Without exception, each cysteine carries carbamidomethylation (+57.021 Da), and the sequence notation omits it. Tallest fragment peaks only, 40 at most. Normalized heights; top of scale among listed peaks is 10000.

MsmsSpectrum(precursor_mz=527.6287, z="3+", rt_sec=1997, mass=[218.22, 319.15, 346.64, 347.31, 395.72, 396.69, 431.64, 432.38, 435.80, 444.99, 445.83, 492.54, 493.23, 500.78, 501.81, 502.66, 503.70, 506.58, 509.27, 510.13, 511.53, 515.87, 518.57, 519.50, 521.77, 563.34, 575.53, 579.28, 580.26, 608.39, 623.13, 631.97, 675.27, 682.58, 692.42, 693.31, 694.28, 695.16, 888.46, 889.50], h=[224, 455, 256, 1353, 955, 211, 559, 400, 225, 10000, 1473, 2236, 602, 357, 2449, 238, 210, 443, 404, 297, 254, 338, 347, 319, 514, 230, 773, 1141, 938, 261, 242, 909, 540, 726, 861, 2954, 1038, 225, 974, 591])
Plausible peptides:
1. EHSPELPVIFLTAK: 99%
Modifications: none; Monoisotopic mass: 1579.8610 Da; Mass error: +2.1 ppm; Cleavages seen: 7 of 13; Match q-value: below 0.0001; From protein: Stage 0 sporulation protein A homolog (B2M23_15575, A0AAC9QWG0); Position in protein: 70-83; Species: Eubacterium limosum; Measured neutral mass: 1579.864 Da
Fragment matches: 444.99 y8^2+, 693.31 b6, 501.81 b9^2+ or y9^2+, 347.31 b6^2+, 579.28 y5, 694.28 b6 isotope, 888.46 y8, 395.72 b7^2+, 631.97 b11^2+, 692.42 y6, 575.53 b10^2+, 682.58 b12^2+, 675.27 b6-H2O, 319.15 y3, 432.38 y4, 218.22 y2

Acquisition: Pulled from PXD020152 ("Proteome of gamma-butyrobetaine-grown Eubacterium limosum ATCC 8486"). Organism: Eubacterium limosum. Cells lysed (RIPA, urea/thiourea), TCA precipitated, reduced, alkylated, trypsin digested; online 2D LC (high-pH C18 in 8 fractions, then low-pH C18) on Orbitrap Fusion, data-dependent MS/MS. Proteins were digested with trypsin. Run on Orbitrap Fusion. The fragment scans are low resolution (about ±0.5 m/z).